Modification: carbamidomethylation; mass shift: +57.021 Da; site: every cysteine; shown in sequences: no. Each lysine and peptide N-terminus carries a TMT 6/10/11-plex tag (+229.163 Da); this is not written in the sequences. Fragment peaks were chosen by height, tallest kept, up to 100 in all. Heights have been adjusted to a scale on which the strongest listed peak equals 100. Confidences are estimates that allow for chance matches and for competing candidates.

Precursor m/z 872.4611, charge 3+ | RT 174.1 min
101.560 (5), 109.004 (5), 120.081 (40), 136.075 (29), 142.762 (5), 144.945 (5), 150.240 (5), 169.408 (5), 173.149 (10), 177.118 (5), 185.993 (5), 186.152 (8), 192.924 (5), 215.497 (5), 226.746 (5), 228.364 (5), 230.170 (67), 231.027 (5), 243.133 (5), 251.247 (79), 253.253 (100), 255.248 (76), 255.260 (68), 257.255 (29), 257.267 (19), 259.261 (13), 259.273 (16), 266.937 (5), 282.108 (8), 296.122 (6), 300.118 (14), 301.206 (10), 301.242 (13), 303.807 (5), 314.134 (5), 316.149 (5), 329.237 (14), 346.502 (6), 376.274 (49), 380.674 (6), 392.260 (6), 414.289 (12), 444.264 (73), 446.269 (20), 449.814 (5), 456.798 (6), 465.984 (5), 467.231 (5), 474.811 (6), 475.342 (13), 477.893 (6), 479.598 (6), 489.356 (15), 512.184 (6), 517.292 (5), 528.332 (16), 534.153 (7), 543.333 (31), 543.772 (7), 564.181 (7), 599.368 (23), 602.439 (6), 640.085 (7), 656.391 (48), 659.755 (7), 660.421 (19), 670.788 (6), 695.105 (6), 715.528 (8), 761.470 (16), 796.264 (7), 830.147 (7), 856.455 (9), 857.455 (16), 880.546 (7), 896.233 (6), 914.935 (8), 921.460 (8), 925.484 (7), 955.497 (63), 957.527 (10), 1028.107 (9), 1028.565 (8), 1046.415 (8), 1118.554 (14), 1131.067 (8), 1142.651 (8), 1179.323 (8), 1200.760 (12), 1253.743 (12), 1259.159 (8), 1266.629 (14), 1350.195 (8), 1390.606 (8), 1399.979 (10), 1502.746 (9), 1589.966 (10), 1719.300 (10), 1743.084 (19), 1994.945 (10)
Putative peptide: ALNAGPSDYFFIDDVTGQVK, confident
Modifications: only the fixed ones | Precursor error: -2.7 ppm | Explained intensity: 30% | Bond coverage: 11 of 19 | Precursor neutral mass: 2614.361 Da | Order taken from the database: P6-D8, F10-V15, G17-Q18
Fragment matches: 120.081 Imm-F | 136.075 Imm-Y | 230.170 tag ion | 282.108 internal PSD-H2O | 300.118 internal PSD | 301.206 b1 | 316.149 internal DVT | 376.274 y1 | 414.289 b2 | 475.342 y2 | 528.332 b3 | 599.368 b4 | 656.391 b5 | 660.421 y4 | 761.470 y5 | 955.497 b8 | 1118.554 b9 | 1994.945 b17-H2O

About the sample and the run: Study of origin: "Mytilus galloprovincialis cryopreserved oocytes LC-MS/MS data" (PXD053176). The specimen is from Mytilus galloprovincialis. Sample conditions: material: oocytes; multiplexed conditions: seawater control, DMSO 1.5 M, ethylene glycol 1.5 M, each cryoprotectant with flash freezing or monitored slow freezing; fraction: 5. The proteins underwent trypsin digestion. What were the spectra measured on? LTQ Orbitrap Elite.